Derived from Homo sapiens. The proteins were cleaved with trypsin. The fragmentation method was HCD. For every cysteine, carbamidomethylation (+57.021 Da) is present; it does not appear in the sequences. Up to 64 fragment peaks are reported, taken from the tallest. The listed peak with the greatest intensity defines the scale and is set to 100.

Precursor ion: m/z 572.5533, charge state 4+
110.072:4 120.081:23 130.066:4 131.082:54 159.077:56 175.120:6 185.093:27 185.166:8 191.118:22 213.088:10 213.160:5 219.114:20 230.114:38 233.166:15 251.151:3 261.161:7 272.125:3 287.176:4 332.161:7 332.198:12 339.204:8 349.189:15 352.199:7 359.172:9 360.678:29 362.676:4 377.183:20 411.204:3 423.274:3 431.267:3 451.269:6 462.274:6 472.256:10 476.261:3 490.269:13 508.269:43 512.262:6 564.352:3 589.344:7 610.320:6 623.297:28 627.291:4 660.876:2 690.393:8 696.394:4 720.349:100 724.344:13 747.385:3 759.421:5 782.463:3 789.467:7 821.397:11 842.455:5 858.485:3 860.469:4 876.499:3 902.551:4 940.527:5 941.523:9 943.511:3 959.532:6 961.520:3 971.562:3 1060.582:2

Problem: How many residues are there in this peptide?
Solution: It has 20 residues.

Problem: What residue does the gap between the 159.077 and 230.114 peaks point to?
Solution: The spacing comes out at 71.037. That corresponds to alanine (A), residue mass 71.037.

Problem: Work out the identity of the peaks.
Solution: 175.12 y1 +R, 508.27 y3 +FW, 623.30 y4 +D, 720.35 y5 +P, 360.68 y5++, 821.40 y6 +T, 411.20 y6++, 159.08 b2 +SA, 230.11 b3 +A, 377.18 b4 +F, 490.27 b5 +I, 940.53 b9, 359.17 b4-H2O, 472.26 b5-H2O, 131.08 a2, 349.19 a4, 462.27 a5, 185.09 internal-PD-CO, 185.17 internal-IV-CO, 191.12 internal-AF-CO, 213.09 internal-PD, 213.16 internal-IV, 219.11 internal-AF, 233.17 internal-FI-CO, 251.15 internal-LH, 261.16 internal-FI, 332.20 internal-AFI, 339.20 internal-PLQ, 352.20 internal-TLH, 431.27 internal-AFIV, 451.27 internal-VTLH, 476.26 internal-HPLQ, 110.07 H immonium, 120.08 F immonium

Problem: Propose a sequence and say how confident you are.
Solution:
- SAAFIVTLHPLQSTTPDFWR (0.99)

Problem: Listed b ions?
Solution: b2, b3, b4, b5 and b9.

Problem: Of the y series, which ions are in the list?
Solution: y1, y3, y4, y5 and y6.

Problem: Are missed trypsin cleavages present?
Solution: The peptide contains none.